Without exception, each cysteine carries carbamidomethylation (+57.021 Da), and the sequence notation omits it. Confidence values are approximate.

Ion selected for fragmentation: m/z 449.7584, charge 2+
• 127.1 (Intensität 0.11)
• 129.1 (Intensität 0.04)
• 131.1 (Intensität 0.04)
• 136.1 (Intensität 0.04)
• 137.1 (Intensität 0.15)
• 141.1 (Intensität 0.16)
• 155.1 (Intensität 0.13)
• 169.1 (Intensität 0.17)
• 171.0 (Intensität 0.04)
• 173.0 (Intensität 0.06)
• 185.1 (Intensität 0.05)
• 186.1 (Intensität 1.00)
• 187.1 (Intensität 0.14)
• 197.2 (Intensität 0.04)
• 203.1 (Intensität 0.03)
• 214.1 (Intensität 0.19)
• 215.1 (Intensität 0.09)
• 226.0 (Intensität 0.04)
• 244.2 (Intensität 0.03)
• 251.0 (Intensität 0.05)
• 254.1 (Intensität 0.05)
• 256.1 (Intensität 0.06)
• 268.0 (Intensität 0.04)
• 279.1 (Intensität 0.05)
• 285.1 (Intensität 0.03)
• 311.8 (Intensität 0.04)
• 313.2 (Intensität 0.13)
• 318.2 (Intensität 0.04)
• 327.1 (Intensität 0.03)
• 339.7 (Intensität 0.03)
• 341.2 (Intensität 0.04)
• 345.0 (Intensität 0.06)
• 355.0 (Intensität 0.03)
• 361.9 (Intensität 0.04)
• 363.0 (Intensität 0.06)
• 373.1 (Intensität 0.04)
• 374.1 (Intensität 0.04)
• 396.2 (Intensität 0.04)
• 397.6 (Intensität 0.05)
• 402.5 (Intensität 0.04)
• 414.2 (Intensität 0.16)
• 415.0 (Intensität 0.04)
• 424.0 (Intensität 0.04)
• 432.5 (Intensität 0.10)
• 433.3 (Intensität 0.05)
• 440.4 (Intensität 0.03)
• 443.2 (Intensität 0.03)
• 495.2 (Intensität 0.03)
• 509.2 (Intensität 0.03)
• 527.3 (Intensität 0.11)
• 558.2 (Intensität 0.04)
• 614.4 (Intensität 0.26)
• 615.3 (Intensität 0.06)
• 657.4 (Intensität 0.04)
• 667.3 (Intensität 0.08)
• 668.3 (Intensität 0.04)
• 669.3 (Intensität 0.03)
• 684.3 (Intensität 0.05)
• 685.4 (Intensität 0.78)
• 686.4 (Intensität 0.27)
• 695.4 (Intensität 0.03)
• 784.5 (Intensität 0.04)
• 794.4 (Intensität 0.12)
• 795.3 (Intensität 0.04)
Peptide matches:
- NVASLTGTK(+8) 0.99
Elemental formula: C31[13C]6H67N9[15N]2O14
Calculated mass: 897.5011 Da
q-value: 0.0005
Neutral mass: 897.502 Da
Matched peaks:
- a2, 186.1
- y7, 685.4
- y7 M+1, 686.4
- y6, 614.4
- b2, 214.1
- y4, 414.2
- y1-H2O, 137.1
- y3, 313.2
- y1, 155.1
- y5, 527.3
- y7-H2O, 667.3
- y2, 256.1
- y8, 784.5
- b3-NH3, 268.0
- b2-NH3, 197.2
- y4-H2O, 396.2
- y4 M+1, 415.0
- b4-NH3, 355.0
- b3, 285.1

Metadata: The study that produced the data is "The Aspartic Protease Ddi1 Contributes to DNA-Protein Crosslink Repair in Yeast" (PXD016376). Sample from Saccharomyces cerevisiae. Chromatin pellets in 8 M urea, reduced/alkylated, Benzonase plus LysC then trypsin digestion, C18 desalting; 50 cm C18 nano-LC (nLC1000) on Orbitrap Fusion, HCD/EThcD fragmentation, ion-trap MS/MS, SILAC quantification. Sample details: material: chromatin fraction. Protein digestion was performed with trypsin. Run on Orbitrap Fusion, fragmented with HCD. Fragments were measured at unit resolution, so match them within 0.5 m/z.